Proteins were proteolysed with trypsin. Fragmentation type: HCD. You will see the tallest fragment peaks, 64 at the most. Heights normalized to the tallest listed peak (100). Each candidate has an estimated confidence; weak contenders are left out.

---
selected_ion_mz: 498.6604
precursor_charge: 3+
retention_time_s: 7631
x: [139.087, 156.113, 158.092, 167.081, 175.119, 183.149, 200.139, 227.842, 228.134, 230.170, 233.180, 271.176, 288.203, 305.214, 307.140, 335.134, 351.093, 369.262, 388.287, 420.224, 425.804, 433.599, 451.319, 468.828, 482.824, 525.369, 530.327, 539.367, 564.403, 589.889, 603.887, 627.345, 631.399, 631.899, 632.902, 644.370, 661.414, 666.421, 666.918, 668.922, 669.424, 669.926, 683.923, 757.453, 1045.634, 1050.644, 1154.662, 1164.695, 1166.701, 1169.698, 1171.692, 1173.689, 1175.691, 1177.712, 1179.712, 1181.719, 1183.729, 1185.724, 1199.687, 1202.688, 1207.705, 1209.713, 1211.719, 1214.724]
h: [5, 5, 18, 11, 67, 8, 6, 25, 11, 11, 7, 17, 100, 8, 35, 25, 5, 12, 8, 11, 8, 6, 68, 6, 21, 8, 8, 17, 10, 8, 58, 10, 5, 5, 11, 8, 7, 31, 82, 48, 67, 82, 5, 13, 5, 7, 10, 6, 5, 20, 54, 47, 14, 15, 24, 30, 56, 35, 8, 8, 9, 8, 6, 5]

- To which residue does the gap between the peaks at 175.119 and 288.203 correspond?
  Peak-to-peak difference 113.084; matches leucine or isoleucine (L/I), residue mass 113.084.

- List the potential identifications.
  - (+304.21)-K(+304.21)INLELR, 99%

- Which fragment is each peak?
  175.12 (y1), 288.20 (y2), 530.33 (y4), 644.37 (y5), 757.45 (y6), 369.26 (b1²⁺), 425.80 (b2²⁺), 482.82 (b3²⁺), 539.37 (b4²⁺), 603.89 (b5²⁺), 158.09 (y1-NH3), 271.18 (y2-NH3), 627.35 (y5-NH3), 305.21 (whole tag)

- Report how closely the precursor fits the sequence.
  The error is +0.5 ppm, given a calculated m/z of 498.6602.

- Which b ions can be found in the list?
  b1, b2, b3, b4 and b5.

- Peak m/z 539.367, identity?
  m/z 539.367: b4²⁺, the first 4 residues (KINL), charge 2+.

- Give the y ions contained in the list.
  y1, y2, y4, y5 and y6.